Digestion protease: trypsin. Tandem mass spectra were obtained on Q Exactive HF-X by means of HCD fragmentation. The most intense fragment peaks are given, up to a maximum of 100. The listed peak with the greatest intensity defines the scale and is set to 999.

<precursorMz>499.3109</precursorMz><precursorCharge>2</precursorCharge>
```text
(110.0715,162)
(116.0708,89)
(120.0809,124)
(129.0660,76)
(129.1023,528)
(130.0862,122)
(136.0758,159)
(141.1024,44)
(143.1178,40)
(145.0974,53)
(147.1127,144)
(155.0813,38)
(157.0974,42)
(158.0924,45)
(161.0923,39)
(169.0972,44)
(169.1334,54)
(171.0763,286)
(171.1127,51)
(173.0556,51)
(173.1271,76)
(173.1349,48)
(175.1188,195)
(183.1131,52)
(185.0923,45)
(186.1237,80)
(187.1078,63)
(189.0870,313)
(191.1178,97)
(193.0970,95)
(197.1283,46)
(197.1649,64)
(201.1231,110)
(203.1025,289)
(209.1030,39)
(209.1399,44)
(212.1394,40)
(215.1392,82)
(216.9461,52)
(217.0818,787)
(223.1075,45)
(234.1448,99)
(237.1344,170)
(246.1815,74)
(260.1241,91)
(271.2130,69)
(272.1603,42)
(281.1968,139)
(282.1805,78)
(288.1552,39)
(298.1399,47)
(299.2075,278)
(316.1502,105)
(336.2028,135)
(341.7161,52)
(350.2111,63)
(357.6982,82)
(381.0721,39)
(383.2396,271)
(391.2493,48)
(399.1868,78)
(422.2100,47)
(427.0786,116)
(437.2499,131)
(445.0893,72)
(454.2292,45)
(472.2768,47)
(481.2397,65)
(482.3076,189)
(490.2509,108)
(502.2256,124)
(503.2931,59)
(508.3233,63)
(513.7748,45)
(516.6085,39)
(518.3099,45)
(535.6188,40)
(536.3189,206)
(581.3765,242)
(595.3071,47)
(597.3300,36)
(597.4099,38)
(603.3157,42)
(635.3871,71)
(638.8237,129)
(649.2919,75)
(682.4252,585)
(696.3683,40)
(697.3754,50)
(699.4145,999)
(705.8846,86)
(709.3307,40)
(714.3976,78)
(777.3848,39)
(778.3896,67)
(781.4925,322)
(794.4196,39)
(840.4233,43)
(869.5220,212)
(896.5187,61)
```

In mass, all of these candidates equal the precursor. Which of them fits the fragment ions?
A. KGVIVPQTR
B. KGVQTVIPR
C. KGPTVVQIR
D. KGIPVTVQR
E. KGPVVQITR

D

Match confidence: firm
Assignments: {"699.4145": "y6+", "299.2075": "b3+", "869.5220": "y8+", "175.1188": "y1+", "281.1968": "b3-H2O+", "186.1237": "b2+", "282.1805": "b3-NH3+", "271.2130": "a3+", "350.2111": "y6++", "503.2931": "y4+", "158.0924": "y1-NH3+", "169.0972": "b2-NH3+"}
Looks chimeric with: TDVTVVHVK, 2+, precursor 499.29. Ions: y1+ 147.1127, b2+ 217.0818, y2+ 246.1815, b3+ 316.1502, y3+ 383.2396, y4+ 482.3076, y5+ 581.3765, y6+ 682.4252, y7+ 781.4925, y8+ 896.5187